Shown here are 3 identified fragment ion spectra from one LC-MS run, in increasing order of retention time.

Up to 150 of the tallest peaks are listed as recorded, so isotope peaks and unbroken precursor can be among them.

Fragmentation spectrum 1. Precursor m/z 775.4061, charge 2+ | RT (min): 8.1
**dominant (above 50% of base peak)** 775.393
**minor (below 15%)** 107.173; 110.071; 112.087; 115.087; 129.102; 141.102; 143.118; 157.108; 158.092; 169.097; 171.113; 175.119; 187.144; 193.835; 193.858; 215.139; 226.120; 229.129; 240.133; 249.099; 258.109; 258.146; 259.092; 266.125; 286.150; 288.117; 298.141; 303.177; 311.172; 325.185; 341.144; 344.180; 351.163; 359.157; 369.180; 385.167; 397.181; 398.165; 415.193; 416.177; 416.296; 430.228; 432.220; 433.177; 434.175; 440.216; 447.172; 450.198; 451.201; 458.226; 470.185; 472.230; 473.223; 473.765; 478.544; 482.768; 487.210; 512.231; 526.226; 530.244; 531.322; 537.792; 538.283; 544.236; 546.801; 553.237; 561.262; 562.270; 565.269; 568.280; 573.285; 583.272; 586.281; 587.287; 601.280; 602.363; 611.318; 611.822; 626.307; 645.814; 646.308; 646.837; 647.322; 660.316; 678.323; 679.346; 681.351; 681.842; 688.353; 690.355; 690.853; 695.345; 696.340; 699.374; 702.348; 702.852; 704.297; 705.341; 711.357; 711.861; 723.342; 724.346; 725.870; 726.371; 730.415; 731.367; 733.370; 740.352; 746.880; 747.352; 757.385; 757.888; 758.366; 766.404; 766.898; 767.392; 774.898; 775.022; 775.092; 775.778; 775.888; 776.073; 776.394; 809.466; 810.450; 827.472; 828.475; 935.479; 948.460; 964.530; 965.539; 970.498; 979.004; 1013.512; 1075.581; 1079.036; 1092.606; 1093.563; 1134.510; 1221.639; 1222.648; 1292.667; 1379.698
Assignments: 416.296: y3+ +RLK, 531.322: y4+ +D, 602.363: y5+ +A, 730.415: y6+ +Q, 827.472: y7+ +P, 964.530: y8+ +H, 482.768: y8++, 1092.606: y9+ +Q, 546.801: y9++, 1221.639: y10+ +E, 611.318: y10++, 1292.667: y11+ +A, 646.837: y11++, 1379.698: y12+ +S, 690.355: y12++, 725.870: y13++ +A, 171.113: b2+ +VA, 258.146: b3+ +S, 458.226: b5+ +AE, 586.281: b6+ +Q, 723.342: b7+ +H, 948.460: b9+ +PQ, 1134.510: b11+ +AD, 645.814: b12++ +R, 702.348: b13++ +L, 129.102: y1-H2O+, 809.466: y7-H2O+, 810.450: y7-NH3+, 473.765: y8-H2O++, 1075.581: y9-NH3+, 537.792: y9-H2O++, 538.283: y9-NH3++, 681.351: y12-H2O++, 681.842: y12-NH3++, 240.133: b3-H2O+, 311.172: b4-H2O+, 440.216: b5-H2O+, 568.280: b6-H2O+, 705.341: b7-H2O+, 143.118: a2+, 430.228: a5+, 695.345: a7+, 766.404: prec-H2O++, 226.120: internal PQ, 258.109: internal EQ, 266.125: internal QH, 288.117: internal SAE, 359.157: internal ASAE, 416.177: internal SAEQ, 110.071: imm H, 112.087: imm R-NH3, 587.287: b6+ M+1, 611.822: y10++ M+1, 690.853: y12++ M+1, 702.852: b13++ M+1, 724.346: b7+ M+1, 726.371: y13++ M+1, 828.475: y7+ M+1, 965.539: y8+ M+1, 1222.648: y10+ M+1
Call: VASAEQHPQADRLK
Assignment confidence: 0.99
Alternatives: none
Modified residues: none; Chemical formula: C65H108N22O22; Mass error: -2.1 ppm; Bonds covered: 13 of 13; Species: Akkermansia muciniphila

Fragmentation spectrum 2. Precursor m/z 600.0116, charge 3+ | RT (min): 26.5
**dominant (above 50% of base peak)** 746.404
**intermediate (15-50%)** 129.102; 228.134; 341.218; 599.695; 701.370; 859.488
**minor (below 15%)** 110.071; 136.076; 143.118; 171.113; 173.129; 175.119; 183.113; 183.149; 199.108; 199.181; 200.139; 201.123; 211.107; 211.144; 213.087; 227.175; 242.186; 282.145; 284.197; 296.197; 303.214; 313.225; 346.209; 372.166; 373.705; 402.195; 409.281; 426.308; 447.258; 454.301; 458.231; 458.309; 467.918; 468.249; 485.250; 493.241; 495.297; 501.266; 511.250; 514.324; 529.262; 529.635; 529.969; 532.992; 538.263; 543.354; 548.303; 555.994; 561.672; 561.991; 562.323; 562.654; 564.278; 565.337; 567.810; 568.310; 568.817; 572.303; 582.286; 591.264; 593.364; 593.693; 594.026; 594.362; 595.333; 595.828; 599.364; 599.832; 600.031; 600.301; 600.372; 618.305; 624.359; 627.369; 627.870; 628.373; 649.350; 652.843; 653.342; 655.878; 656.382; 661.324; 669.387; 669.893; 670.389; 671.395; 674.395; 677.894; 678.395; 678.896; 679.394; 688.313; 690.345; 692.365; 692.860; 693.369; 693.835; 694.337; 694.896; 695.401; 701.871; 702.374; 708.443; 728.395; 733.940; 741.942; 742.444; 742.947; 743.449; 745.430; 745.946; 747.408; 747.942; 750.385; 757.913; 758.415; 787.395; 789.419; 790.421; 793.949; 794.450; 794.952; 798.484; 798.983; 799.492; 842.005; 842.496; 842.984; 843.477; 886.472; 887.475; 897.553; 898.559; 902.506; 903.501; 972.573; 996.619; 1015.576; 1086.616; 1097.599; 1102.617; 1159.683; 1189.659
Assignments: 175.119: y1+ +R, 674.395: y5+, 789.419: y6+ +D, 902.506: y7+ +I, 1102.617: y9+ +SL, 1189.659: y10+ +S, 595.333: y10++, 652.843: y11++ +D, 701.370: y12++ +P, 757.913: y13++ +L, 171.113: b2+ +LG, 284.197: b3+ +I, 656.382: y5-H2O+, 692.365: y12-H2O++, 143.118: a2+, 653.342: y11++ M+1, 692.860: y12-H2O++ M+1, 701.871: y12++ M+1, 702.374: y12++ M+2, 758.415: y13++ M+1, 790.421: y6+ M+1, 903.501: y7+ M+1
Call: LGILPDSSLIDNKKER
Assignment confidence: 0.90
Alternatives: none
Modified residues: none; Chemical formula: C78H136N22O26; Mass error: +7.4 ppm; Bonds covered: 10 of 15; Species: Akkermansia muciniphila
Probably co-isolated: IPPTTGAYVVKPDGIIR [z=3] - 211.144: b2+, 458.309: y4+, 670.389: y6+, 798.484: y7+, 897.553: y8+, 996.619: y9+, 1159.683: y10+

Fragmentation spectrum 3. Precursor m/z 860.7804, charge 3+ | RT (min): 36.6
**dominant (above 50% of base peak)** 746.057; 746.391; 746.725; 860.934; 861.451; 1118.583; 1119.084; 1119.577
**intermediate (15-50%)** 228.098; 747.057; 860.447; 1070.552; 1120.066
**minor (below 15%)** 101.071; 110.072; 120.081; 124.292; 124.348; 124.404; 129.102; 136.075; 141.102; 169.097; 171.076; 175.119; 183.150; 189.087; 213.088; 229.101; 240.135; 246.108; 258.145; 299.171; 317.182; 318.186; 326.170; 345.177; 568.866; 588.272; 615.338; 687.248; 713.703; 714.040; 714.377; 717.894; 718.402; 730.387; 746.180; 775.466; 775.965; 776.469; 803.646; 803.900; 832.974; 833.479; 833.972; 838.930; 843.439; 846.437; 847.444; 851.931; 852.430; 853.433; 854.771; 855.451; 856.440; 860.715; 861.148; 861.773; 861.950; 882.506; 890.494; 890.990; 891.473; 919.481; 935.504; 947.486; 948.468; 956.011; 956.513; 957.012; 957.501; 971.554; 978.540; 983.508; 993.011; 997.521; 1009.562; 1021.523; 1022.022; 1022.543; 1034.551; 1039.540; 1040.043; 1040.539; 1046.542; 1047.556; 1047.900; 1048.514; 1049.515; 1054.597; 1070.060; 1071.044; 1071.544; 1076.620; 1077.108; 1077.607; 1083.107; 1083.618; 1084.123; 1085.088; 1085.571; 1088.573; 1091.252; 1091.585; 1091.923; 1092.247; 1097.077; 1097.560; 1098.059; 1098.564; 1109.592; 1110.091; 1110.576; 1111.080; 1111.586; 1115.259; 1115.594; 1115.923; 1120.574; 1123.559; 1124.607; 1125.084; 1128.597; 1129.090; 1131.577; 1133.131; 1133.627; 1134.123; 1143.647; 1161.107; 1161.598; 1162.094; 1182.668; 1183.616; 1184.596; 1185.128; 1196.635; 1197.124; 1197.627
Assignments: 175.119: y1+ +R, 568.866: y10++, 775.466: y15++, 832.974: y16++ +D, 890.494: y17++ +D, 956.011: y18++ +M, 1021.523: y19++ +M, 1070.060: y20++ +P, 1118.583: y21++ +P, 1196.635: y23++ +GV, 189.087: b2+ +ST, 246.108: b3+ +G, 345.177: b4+ +V, 947.486: y18-NH3++, 1109.592: y21-H2O++, 171.076: b2-H2O+, 228.098: b3-H2O+, 317.182: a4+, 854.771: prec-H2O+++, 240.135: internal TGV-H2O, 258.145: internal TGV, 299.171: internal AGLG, 687.248: internal PPMMDD, 101.071: imm Q, 229.101: b3-H2O+ M+1, 318.186: a4+ M+1, 775.965: y15++ M+1, 776.469: y15++ M+2, 833.479: y16++ M+1, 890.990: y17++ M+1, 956.513: y18++ M+1, 957.012: y18++ M+2, 1022.022: y19++ M+1, 1110.091: y21-H2O++ M+1, 1119.084: y21++ M+1, 1119.577: y21++ M+2
Call: STGVPPMMDDAGLGDRGLIVVVQPR
Assignment confidence: 0.90
Alternatives: none
Modified residues: none; Chemical formula: C110H186N32O35S2; Mass error: -0.2 ppm; Bonds covered: 11 of 24; Species: Akkermansia muciniphila

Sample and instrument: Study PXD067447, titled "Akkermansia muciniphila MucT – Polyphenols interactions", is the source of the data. In terms of species, the sample is from Akkermansia muciniphila ATCC BAA-835. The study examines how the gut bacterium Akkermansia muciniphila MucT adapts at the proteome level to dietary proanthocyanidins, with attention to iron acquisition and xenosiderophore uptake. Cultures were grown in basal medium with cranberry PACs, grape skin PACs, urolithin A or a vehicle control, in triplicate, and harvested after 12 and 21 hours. The sample: strain: MucT (ATCC BAA-835); material: cells; medium: basal medium; treatment: vehicle control; time: 12 h. The peptides result from digestion with trypsin. Data were collected with HCD fragmentation on Orbitrap Exploris 480.